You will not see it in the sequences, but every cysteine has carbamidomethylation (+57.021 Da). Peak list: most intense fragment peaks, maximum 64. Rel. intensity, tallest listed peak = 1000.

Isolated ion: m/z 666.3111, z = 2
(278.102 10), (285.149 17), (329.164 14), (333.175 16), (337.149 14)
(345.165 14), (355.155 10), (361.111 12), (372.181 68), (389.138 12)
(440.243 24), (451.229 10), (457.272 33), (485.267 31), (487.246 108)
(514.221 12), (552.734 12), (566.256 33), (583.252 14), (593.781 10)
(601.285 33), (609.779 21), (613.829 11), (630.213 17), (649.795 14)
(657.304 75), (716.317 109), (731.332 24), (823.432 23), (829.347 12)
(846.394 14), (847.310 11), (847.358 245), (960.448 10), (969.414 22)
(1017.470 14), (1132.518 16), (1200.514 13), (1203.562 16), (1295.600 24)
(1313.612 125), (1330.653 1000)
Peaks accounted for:
333.175,y3
355.155,b4-NH3
372.181,b4
457.272,a5
485.267,b5
487.246,y5
566.256,y11^2
601.285,y6
609.779,y12^2
657.304,p-H2O^2
716.317,y7
731.332,b7
829.347,y8-H2O
847.358,y8
960.448,y9
1017.470,y10
1200.514,y12-H2O
Candidates, best first:
1. ISNGIMDNPGDAK [0.99]
Modified residues: none
Formula: C54H90N16O21S
Calculated monoisotopic mass: 1330.6187 Da

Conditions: Protein cleavage by trypsin.